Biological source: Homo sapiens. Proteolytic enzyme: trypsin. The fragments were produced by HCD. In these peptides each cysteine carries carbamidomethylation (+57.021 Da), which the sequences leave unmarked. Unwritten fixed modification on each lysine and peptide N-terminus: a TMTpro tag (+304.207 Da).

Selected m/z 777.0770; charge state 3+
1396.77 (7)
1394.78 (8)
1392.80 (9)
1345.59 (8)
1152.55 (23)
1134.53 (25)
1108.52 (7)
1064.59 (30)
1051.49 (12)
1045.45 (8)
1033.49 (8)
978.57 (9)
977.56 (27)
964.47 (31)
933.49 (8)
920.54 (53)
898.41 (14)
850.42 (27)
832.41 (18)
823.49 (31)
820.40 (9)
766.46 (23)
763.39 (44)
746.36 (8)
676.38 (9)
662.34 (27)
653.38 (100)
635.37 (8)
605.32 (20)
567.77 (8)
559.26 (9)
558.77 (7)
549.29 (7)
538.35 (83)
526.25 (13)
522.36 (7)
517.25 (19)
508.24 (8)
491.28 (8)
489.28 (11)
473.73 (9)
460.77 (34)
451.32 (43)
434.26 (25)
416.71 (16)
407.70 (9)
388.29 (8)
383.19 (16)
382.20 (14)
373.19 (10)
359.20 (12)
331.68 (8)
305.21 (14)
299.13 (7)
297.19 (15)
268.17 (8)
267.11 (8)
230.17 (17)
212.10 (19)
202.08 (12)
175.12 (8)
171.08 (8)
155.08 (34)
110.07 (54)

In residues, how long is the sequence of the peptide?
A total of 18 residues.

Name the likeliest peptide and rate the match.
1. EGNGTSNSTLSGPGLDSK, near certain, 99%

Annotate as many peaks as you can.
- y3+, 653.38
- y2+, 538.35
- y6+, 920.54
- b5+, 763.39
- y1+, 451.32
- internal GP, 155.08
- y6++, 460.77
- y5+, 823.49
- b7+, 964.47
- y8+, 1064.59
- b6+, 850.42
- y7+, 977.56
- b4+, 662.34
- b1+, 434.26
- b9-H2O+, 1134.53
- y4+, 766.46
- b9+, 1152.55
- b3+, 605.32
- internal GPG, 212.10
- b6-H2O+, 832.41
- internal PGLD, 383.19
- cleaved tag, 305.21
- b8+, 1051.49
- internal SN, 202.08
- y7++, 489.28
- internal PGL, 268.17
- b5-NH3+, 746.36
- b8-H2O+, 1033.49
- b2+, 491.28
- y3-H2O+, 635.37
- internal SGPG, 299.13

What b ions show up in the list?
b1, b2, b3, b4, b5, b6, b7, b8 and b9.